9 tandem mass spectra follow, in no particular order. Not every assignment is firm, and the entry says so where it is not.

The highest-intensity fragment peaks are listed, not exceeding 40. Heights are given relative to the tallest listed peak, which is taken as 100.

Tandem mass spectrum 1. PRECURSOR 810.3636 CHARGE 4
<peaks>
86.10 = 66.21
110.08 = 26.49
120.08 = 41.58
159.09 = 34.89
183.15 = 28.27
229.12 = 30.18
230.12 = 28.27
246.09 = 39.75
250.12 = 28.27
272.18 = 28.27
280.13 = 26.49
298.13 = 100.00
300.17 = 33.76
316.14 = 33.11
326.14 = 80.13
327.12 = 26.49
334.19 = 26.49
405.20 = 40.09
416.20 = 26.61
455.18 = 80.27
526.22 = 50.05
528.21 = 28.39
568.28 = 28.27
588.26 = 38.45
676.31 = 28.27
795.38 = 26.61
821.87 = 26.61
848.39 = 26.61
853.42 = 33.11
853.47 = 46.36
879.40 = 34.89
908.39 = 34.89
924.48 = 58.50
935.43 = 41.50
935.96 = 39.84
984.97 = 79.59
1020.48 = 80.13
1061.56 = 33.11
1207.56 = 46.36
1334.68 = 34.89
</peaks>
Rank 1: (pyro)-QDVEALWENMAVIDC(cam)FASDHAPHTLEEK
Assignment confidence: 90%
Annotation: immonium L/I = 86.10, immonium F = 120.08, int. VE = 229.12, int. LW-28 = 272.18, a3 = 298.13, int. LW = 300.17, b3 = 326.14, y3 = 405.20, int. NMAV = 416.20, b4 = 455.18, b5 = 526.22, y8 = 924.48, y16(2+) = 935.43, y17(2+) = 984.97, y18(2+) = 1020.48, y9 = 1061.56, y21(2+) = 1207.56

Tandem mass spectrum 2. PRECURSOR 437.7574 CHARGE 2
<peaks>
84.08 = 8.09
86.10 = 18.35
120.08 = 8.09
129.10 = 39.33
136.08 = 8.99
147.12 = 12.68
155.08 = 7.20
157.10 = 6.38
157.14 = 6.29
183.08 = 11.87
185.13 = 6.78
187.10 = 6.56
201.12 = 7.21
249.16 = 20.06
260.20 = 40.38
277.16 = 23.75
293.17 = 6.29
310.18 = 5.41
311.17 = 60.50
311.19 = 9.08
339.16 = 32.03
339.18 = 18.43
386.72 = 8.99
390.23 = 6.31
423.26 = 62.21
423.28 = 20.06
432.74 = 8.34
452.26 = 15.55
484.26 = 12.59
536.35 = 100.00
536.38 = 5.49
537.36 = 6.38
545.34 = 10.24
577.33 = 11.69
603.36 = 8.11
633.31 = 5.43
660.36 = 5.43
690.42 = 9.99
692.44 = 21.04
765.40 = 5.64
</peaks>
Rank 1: (pyro)-QAGVIYLK
Assignment confidence: 99%
Annotation: immonium K-17 = 84.08, immonium L/I = 86.10, y1-18 = 129.10, immonium Y = 136.08, y1 = 147.12, a2 = 155.08, int. GV = 157.10, b2 = 183.08, y2 = 260.20, int. IY = 277.16, a4 = 311.17, b4 = 339.16, y3 = 423.26, b5 = 452.26, y4 = 536.35, y6 = 692.44

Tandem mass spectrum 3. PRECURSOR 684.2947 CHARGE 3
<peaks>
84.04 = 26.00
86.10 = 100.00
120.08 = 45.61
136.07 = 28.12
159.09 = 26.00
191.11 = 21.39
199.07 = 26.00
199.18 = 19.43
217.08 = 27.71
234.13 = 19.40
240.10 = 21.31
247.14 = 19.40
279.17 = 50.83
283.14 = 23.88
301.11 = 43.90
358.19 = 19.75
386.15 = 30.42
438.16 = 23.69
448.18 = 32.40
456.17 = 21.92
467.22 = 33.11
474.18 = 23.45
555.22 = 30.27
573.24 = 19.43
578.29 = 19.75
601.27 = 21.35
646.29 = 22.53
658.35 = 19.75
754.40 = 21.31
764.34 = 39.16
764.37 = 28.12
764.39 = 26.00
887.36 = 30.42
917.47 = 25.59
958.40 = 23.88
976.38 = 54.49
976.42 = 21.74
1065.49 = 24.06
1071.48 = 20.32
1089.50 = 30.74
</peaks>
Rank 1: GDQFVFYEDWGENMVSK
Assignment confidence: 90%
Annotation: immonium E-18 = 84.04, immonium F = 120.08, immonium Y = 136.07, immonium W = 159.09, b3 = 301.11, b4 = 448.18, y8-17(2+) = 467.22, y5 = 578.29, y7 = 764.37

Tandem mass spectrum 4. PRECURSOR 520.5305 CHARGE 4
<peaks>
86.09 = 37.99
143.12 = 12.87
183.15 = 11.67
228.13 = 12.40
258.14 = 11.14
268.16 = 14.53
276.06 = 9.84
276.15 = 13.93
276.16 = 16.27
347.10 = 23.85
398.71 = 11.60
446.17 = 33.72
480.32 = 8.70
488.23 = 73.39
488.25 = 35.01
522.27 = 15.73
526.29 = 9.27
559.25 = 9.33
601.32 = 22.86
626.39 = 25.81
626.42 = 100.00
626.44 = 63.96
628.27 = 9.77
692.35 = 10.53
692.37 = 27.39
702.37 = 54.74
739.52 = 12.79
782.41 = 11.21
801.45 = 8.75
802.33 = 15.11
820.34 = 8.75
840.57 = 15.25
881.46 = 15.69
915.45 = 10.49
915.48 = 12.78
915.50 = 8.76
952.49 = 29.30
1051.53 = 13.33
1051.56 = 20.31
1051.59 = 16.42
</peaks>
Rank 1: GIDIHGVPYVINVTLPDEK
Assignment confidence: 99%
Annotation: immonium L/I = 86.09, a2 = 143.12, y2 = 276.16, y4 = 488.23, b10(2+) = 526.29, y5 = 601.32, b7 = 692.37, y6 = 702.37, y7 = 801.45, y8 = 915.48, b9 = 952.49, b10 = 1051.56

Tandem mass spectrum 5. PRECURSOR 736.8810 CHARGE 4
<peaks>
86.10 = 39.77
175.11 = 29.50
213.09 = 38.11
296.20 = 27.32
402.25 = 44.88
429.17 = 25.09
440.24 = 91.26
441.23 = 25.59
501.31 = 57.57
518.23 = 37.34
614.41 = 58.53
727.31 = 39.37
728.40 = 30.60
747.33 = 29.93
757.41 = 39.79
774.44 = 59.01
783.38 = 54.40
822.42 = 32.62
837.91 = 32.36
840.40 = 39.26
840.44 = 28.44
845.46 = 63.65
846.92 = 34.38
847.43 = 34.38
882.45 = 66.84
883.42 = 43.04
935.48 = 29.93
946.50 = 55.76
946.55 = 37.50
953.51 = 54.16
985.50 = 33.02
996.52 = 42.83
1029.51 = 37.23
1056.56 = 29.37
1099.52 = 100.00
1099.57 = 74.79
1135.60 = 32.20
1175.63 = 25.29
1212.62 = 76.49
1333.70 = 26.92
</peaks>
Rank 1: GPEDQTVLLVTVPDFSATQTAC(cam)LVNLR
Assignment confidence: 90%
Annotation: immonium L/I = 86.10, int. PD = 213.09, y3 = 402.25, y4 = 501.31, int. PDFSA = 518.23, y5 = 614.41, y6-17 = 757.41, y6 = 774.44, b8-18 = 822.42, y15-18(2+) = 837.91, b8 = 840.40, y7 = 845.46, y15(2+) = 846.92, b9-18 = 935.48, y8 = 946.50, b9 = 953.51, y18(2+) = 996.52, y9-18 = 1056.56, b11-18 = 1135.60, y10 = 1175.63, y12 = 1333.70

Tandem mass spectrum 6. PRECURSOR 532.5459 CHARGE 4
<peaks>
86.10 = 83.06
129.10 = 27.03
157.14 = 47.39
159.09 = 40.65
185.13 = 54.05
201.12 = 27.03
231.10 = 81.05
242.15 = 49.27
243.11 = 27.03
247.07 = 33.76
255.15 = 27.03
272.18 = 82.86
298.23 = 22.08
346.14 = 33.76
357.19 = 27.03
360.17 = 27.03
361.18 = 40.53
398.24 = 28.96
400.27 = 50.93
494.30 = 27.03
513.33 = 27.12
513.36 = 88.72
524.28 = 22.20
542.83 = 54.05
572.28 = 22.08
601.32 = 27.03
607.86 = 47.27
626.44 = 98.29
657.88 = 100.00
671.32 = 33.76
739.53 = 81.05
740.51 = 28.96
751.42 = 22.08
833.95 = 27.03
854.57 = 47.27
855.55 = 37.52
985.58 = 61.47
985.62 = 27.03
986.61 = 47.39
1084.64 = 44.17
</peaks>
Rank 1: AILQNSWTEVMDLILKPR
Assignment confidence: 90%
Annotation: immonium L/I = 86.10, a2 = 157.14, immonium W = 159.09, b2 = 185.13, int. TE = 231.10, int. LQ = 242.15, int. QN = 243.11, int. MD = 247.07, y2 = 272.18, int. VMD = 346.14, y3 = 400.27, y4 = 513.36, y9(2+) = 542.83, y5 = 626.44, y11(2+) = 657.88, y8 = 985.58, y9 = 1084.64

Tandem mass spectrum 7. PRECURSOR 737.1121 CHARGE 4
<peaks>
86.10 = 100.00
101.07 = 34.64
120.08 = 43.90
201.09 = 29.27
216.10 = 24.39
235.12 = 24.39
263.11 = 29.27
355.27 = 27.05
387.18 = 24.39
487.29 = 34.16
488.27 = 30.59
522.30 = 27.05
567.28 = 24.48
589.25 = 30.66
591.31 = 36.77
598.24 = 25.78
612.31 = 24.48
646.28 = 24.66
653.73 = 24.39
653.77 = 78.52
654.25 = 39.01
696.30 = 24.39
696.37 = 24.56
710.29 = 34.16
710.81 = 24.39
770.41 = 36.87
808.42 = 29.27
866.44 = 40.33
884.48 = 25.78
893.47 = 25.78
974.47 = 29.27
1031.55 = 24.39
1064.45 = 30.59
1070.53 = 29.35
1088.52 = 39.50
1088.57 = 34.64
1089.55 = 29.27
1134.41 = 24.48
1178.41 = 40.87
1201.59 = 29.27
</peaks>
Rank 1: TASDDREC(cam)ENQLVLLLGFNTFDFIK
Assignment confidence: 60%
Annotation: immonium L/I = 86.10, immonium F = 120.08, y4 = 522.30, b6 = 646.28, b12(2+) = 710.29, y6 = 770.41, y7-18 = 866.44, y9-18 = 1070.53, y9 = 1088.52

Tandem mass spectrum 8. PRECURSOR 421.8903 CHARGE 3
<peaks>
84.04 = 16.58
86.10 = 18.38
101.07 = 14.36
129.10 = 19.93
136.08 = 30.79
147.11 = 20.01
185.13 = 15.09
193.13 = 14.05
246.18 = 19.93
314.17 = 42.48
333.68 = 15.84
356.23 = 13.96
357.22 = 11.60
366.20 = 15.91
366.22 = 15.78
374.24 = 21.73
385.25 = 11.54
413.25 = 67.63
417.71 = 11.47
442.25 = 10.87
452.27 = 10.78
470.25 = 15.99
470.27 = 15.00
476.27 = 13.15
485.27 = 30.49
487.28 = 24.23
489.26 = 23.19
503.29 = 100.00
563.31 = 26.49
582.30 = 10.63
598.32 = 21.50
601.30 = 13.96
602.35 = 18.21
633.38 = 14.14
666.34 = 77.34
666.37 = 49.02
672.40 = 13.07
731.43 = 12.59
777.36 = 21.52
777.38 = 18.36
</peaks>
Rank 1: LAEVGQYEQVK
Assignment confidence: 99%
Annotation: immonium E-18 = 84.04, immonium L/I = 86.10, immonium Q = 101.07, y1-18 = 129.10, immonium Y = 136.08, y1 = 147.11, b2 = 185.13, y2 = 246.18, b3 = 314.17, y5(2+) = 333.68, y3-17 = 357.22, y3 = 374.24, b4 = 413.25, y7-17(2+) = 417.71, b5 = 470.25, y4-18 = 485.27, y4 = 503.29, b6 = 598.32, y5 = 666.34, y6-17 = 777.38

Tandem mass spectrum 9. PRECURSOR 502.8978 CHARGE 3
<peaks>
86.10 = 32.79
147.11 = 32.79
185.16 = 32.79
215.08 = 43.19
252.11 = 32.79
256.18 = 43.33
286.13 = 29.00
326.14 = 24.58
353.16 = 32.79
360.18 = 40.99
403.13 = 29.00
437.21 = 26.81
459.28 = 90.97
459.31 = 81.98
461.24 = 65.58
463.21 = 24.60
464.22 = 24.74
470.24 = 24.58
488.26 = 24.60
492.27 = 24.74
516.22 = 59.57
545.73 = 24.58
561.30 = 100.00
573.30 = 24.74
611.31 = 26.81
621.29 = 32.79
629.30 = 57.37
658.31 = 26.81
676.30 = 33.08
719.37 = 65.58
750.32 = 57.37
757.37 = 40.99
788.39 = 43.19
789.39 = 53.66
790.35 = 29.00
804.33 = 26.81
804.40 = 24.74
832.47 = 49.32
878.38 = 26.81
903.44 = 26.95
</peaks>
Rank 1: HNTYLQEC(cam)TGQR
Assignment confidence: 99%
Annotation: immonium L/I = 86.10, b2 = 252.11, b3 = 353.16, y4 = 461.24, b4 = 516.22, b5 = 629.30, y11-18(2+) = 676.30, y6 = 750.32, b6 = 757.37, y7 = 878.38

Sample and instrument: The sample under study is from Homo sapiens. Protein digestion was performed with trypsin. Measured on TripleTOF 5600.